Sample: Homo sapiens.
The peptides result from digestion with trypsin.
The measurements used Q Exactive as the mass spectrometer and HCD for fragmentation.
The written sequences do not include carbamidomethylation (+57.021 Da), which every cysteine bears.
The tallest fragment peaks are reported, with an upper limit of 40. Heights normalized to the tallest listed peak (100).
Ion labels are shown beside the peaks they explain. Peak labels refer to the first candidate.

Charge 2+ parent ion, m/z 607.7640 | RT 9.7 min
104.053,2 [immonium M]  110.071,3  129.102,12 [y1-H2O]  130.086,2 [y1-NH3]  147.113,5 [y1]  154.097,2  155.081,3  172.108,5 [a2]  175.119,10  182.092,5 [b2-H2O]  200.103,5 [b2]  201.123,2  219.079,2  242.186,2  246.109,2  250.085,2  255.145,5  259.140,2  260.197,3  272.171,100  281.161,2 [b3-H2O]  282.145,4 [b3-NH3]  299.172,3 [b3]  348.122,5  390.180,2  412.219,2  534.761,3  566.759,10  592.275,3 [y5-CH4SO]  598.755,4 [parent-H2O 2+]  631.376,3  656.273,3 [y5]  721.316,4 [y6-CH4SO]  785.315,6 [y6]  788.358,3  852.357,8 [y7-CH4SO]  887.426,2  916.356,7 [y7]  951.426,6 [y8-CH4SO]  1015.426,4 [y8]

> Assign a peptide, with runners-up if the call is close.
QAVMEM(ox)M(ox)SQK
Est. probability: 99%
Also possible: n/a

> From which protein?
Prefoldin subunit 5 (PFDN5, Q99471), residues 129 to 138.

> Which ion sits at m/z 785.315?
The signal at m/z 785.315 corresponds to y6, namely the last 6 residues (EMMSQK), charge 1+.

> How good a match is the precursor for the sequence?
Against the calculated m/z of 607.7643, the error is -0.6 ppm.